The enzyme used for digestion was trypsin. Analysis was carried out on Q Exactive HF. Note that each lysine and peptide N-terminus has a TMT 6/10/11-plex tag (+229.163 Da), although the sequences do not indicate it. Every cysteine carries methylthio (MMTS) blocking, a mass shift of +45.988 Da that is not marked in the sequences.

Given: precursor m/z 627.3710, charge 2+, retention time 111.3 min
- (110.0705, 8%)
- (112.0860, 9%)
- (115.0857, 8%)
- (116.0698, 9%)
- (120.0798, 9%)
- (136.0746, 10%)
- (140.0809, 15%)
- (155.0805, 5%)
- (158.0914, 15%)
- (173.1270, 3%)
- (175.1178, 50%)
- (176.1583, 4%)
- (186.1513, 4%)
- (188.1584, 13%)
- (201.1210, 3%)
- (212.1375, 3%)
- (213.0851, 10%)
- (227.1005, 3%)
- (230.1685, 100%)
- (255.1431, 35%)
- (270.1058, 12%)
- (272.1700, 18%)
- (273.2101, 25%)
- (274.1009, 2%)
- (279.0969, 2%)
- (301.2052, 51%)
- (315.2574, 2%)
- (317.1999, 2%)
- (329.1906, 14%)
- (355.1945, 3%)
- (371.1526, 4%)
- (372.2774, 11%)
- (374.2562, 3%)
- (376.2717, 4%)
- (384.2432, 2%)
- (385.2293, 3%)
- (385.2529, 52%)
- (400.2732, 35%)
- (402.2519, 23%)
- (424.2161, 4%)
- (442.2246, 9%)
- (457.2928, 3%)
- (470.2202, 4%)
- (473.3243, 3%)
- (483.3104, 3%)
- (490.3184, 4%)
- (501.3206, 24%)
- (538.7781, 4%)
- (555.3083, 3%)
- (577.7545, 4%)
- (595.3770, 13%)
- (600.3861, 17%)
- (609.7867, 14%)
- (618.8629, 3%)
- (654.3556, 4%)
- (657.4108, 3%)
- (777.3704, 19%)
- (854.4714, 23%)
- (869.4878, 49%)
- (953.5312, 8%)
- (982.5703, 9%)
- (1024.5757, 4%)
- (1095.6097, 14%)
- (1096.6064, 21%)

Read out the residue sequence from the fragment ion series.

Precursor m/z 627.3710 at 2+ works out to 1252.727 Da neutral mass.

For the y series, read from the C-terminus and start from water plus a proton (19.018):
y1 175.1178: +156.1000 = R
y2 272.1700: +97.0522 = P
y3 385.2529: +113.0829 = L/I
y ion 654.3556: +269.1027 = an unassigned stretch
y ion 953.5312: +299.1756 = a gap that fits L/I + W (order open)
Final y -> MH+: 300.20 = A with the terminal +229.16

b series, read from the N-terminus, beginning at a proton (1.007):
b1 301.2052: +300.1979 = A with the terminal +229.16
b2 402.2519: +101.0467 = T
b3 501.3206: +99.0687 = V
b4 600.3861: +99.0655 = V
b5 657.4108: +57.0247 = G
b7 869.4878: +212.0770 = a gap that fits D + P (order open)
b8 982.5703: +113.0825 = L/I
Delta mass, final b ion to full peptide (MH+ minus water): 253.15 = a gap that fits P + R (order open)

The steps fix ATVVG<212.0770>LPR, where a mass stands for residues that they leave open. L = Leu or Ile.

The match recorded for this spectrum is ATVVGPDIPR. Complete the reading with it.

212.0770 Da is PD, whose residues add up to 212.080.
The whole peptide comes to 1252.734 Da, against 1252.727 measured.

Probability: 99%
Peak identities:
y1	175.1178
y2	272.1700
y3	385.2529
y6	654.3556
y9	953.5312
b1	301.2052
b2	402.2519
b3	501.3206
b4	600.3861
b5	657.4108
b7	869.4878
b8	982.5703
y1-NH3	158.0914
y2-NH3	255.1431
b2-H2O	384.2432
b3-H2O	483.3104
a1	273.2101
a2	374.2562
a3	473.3243
p-NH3++	618.8629
GP internal	155.0805
TV-CO internal	173.1270
TV internal	201.1210
PD internal	213.0851
GPD internal	270.1058
imm(R-NH3)	112.0860
intact tag	230.1685